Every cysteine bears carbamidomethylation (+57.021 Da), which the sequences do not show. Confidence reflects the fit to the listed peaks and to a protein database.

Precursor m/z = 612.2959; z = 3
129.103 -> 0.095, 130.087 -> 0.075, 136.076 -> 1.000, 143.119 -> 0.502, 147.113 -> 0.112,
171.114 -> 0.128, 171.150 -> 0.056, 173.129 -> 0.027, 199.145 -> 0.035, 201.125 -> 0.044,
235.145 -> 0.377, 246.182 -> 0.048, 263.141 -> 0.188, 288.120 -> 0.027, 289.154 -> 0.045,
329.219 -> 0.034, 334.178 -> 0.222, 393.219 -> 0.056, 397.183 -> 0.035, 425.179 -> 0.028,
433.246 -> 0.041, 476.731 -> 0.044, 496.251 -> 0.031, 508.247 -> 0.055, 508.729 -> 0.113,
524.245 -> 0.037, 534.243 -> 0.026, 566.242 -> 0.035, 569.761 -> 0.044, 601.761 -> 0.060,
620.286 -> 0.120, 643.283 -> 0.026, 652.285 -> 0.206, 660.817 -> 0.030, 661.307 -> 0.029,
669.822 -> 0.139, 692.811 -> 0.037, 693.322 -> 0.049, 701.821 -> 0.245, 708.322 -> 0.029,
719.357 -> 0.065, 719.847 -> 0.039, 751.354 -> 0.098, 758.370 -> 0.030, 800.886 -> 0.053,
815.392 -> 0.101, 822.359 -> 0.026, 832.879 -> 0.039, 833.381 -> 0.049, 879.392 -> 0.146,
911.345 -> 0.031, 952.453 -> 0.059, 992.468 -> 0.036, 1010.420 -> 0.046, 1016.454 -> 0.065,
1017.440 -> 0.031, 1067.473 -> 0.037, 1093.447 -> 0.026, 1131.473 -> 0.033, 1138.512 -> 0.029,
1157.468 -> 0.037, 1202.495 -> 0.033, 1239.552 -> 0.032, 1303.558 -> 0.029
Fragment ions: 147.113 y(1) | 246.182 y(2) | 393.219 y(3) | 508.247 y(4) | 708.322 y(6) | 822.359 y(7) | 879.392 y(8) | 1016.454 y(9) | 508.729 y(9)(2+) | 1131.473 y(10) | 566.242 y(10)(2+) | 601.761 y(11)(2+) | 1303.558 y(12) | 652.285 y(12)(2+) | 701.821 y(13)(2+) | 751.354 y(14)(2+) | 832.879 y(15)(2+) | 171.114 b(2) | 334.178 b(3) | 433.246 b(4) | 129.103 y(1)-H2O | 130.087 y(1)-NH3 | 329.219 y(3)-CH4SO | 758.370 y(7)-CH4SO | 815.392 y(8)-CH4SO | 952.453 y(9)-CH4SO | 476.731 y(9)-CH4SO(2+) | 1067.473 y(10)-CH4SO | 534.243 y(10)-CH4SO(2+) | 1138.512 y(11)-CH4SO | 569.761 y(11)-CH4SO(2+) | 620.286 y(12)-CH4SO(2+) | 643.283 y(12)-H2O(2+) | 669.822 y(13)-CH4SO(2+) | 692.811 y(13)-H2O(2+) | 719.357 y(14)-CH4SO(2+) | 800.886 y(15)-CH4SO(2+) | 143.119 a(2) | 171.150 VV-CO internal | 173.129 VT-CO internal | 199.145 VV internal | 201.125 VT internal | 235.145 YV-CO internal | 263.141 YV internal | 288.120 TAD internal | 425.179 TADH internal | 136.076 immonium Y | 833.381 y(15)(2+) M+1
Call: GIYVVTADHGNAEDM(+15.99)VK, probability 0.99
Molecular formula: C78H123N21O28S
Matched intensity: 90%
Cleavages seen: 14 of 16
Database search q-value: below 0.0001
Measured neutral mass: 1833.866 Da

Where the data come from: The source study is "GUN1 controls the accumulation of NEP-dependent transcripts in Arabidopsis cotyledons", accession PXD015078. Sample species: Arabidopsis thaliana. Experimental condition: strain: Col-0; genotype: wild type; material: seedlings (cotyledons); treatment: none (no lincomycin); time: 6 days after sowing; extract: soluble protein fraction. The digestion used trypsin. Mass spectrometer: Q Exactive.